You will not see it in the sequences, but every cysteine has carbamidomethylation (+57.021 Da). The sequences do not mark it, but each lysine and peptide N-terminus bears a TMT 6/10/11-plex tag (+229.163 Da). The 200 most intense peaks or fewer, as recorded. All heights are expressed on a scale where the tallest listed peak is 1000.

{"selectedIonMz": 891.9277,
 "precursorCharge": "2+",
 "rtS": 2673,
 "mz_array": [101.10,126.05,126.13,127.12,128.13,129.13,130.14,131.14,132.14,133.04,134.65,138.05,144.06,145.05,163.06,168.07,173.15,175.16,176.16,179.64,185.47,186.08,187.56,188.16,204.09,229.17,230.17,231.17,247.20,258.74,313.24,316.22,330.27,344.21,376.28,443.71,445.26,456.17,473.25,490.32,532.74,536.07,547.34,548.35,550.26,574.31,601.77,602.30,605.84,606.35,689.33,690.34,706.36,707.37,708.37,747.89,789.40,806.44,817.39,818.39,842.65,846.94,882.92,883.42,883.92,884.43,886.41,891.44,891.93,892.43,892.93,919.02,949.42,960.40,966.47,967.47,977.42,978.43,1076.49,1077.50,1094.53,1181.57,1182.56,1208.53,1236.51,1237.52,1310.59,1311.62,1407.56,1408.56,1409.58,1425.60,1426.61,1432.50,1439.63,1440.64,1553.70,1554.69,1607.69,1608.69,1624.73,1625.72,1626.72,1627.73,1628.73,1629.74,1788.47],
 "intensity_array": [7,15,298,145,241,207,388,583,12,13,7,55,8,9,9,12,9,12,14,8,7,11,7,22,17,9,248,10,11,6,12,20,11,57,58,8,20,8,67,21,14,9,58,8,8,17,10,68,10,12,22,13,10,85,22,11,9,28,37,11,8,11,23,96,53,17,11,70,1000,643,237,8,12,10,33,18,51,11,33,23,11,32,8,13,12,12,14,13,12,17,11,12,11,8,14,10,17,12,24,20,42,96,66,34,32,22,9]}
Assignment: NEESQCVCGNK (confidence 99%)
Modified residues: only the fixed ones
Backbone bonds with an ion: 10 of 10
Neutral mass: 1781.841 Da
Residues whose order the peaks leave open: none
Annotation:
y1: 376.28
y2: 490.32
y3: 547.34
y4: 707.37
y5: 806.44
y6: 966.47
y7: 1094.53
y8: 1181.57
y9: 1310.59
y10: 1439.63
b1: 344.21
b2: 473.25
b3: 602.30
b4: 689.33
b5: 817.39
b6: 977.42
b7: 1076.49
b8: 1236.51
b10: 1407.56
b6-NH3: 960.40
a1: 316.22
a2: 445.26
a3: 574.31
a5: 789.40
a6: 949.42
a8: 1208.53
prec-H2O^2+: 882.92
prec-NH3^2+: 883.42
prec^2+: 891.93
imm C(cam): 133.04
cleaved tag: 230.17
reporter: 126.13
reporter: 127.12
reporter: 128.13
reporter: 129.13
reporter: 130.14
reporter: 131.14
reporter isotope: 132.14
cleaved tag isotope: 231.17
b4 isotope: 690.34
y4 isotope: 708.37
b5 isotope: 818.39
prec-NH3^2+ isotope: 883.92
prec^2+ isotope: 892.43
prec^2+ 2nd isotope: 892.93
y6 isotope: 967.47
b6 isotope: 978.43
b7 isotope: 1077.50
b8 isotope: 1237.52
b10 isotope: 1408.56
y10 isotope: 1440.64

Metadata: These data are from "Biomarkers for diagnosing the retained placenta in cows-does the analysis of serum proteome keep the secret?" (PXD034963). This sample is of Bos taurus origin. Recorded for this sample: material: serum; time: 12-24 h after calving; mixed groups: retained placenta and physiologic puerperium samples plus pooled internal standard. Digestion enzyme: trypsin. Acquisition instrument: Q Exactive.